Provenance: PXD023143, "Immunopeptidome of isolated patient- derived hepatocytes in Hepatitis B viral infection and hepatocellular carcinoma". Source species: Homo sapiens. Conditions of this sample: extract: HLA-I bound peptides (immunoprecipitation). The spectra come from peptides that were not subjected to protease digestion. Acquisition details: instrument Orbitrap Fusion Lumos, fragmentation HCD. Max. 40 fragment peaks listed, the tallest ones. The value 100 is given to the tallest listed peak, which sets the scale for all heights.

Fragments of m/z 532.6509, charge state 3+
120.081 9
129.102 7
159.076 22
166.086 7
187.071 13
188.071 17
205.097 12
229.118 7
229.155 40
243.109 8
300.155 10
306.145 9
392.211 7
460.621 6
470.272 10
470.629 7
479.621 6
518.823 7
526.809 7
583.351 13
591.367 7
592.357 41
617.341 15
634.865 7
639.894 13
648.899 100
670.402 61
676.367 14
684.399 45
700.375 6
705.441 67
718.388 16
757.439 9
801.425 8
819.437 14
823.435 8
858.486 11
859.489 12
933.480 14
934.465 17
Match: DAIIFGGRRPKGVPL (99%)
PTMs: none
Elemental formula: C73H122N22O18
Calculated monoisotopic mass: 1594.9307 Da
Precursor error: +0.1 ppm
Share of listed intensity explained: 54%
Bond coverage: 6 of 14
Organism: Homo sapiens
Observed mass: 1594.931 Da
Residues whose order the peaks leave open: D1-A2, G6-G12, P14-L15
Ion assignments:
120.081 9 imm F
129.102 7 none
159.076 22 a2
166.086 7 none
187.071 13 b2
188.071 17 none
205.097 12 internal FG
229.118 7 none
229.155 40 y2
243.109 8 none
300.155 10 b3
306.145 9 none
392.211 7 none
460.621 6 none
470.272 10 none
470.629 7 y13^3
479.621 6 none
518.823 7 y10^2
526.809 7 none
583.351 13 none
591.367 7 none
592.357 41 y11^2
617.341 15 none
634.865 7 b12^2
639.894 13 none
648.899 100 y12^2
670.402 61 none
676.367 14 none
684.399 45 b13^2
700.375 6 none
705.441 67 y13^2
718.388 16 none
757.439 9 none
801.425 8 none
819.437 14 none
823.435 8 none
858.486 11 none
859.489 12 none
933.480 14 none
934.465 17 none